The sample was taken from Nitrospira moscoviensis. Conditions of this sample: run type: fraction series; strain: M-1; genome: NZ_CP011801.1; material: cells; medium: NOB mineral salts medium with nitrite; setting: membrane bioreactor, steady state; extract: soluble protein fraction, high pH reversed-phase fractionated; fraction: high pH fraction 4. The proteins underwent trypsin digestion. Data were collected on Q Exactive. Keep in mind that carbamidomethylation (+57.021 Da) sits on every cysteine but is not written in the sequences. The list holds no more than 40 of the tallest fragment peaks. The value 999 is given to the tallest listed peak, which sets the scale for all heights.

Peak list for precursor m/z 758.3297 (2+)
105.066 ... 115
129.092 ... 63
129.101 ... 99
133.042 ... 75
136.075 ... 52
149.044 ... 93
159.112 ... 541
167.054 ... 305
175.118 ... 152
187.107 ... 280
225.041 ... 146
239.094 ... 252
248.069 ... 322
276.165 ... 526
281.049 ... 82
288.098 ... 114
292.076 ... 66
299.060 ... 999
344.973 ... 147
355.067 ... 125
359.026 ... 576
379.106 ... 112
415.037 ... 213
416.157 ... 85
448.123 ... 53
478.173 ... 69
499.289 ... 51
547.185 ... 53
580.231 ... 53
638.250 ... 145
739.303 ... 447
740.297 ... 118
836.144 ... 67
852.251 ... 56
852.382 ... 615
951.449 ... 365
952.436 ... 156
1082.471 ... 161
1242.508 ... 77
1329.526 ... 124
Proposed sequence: SVSCMVITCSDTR
Chance of being right: 0.99
Also possible: nothing close
Modified residues: only the fixed ones
Matched intensity: 43%
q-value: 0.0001
Protein: Molybdenum cofactor biosynthesis protein B (moaB, A0A0K2GB33)
Measured neutral mass: 1514.645 Da
Order not fixed by the main ion series: S1-V2, C4-M5, C9-D11
Marked peaks: [(133.04, "imm(C(cam))"), (159.11, "a2+"), (175.12, "y1+"), (187.11, "b2+"), (276.17, "y2+"), (379.11, "int SCM"), (416.16, "b4-H2O+"), (478.17, "int VSCM"), (638.25, "y5+"), (739.30, "y6+"), (852.38, "y7+"), (951.45, "y8+"), (1242.51, "y10+")]